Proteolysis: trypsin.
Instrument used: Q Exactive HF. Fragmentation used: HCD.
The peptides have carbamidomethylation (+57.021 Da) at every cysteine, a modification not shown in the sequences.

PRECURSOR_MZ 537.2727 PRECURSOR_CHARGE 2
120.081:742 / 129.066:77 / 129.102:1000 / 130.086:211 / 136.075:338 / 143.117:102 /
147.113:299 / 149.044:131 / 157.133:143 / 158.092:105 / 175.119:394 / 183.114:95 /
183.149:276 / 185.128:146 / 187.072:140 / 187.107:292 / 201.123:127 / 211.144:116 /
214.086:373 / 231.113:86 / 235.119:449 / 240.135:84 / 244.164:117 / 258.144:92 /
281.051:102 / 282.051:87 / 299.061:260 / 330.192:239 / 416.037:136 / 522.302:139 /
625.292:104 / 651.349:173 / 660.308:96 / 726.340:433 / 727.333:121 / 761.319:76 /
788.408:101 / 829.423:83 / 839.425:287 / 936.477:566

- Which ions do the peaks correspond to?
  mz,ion
175.119,y1
625.292,y5
726.340,y6
839.425,y7
936.477,y8
235.119,b2
158.092,y1-NH3
330.192,b3-H2O
136.075,imm Y

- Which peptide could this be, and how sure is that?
    HPLTAEYSR: 99%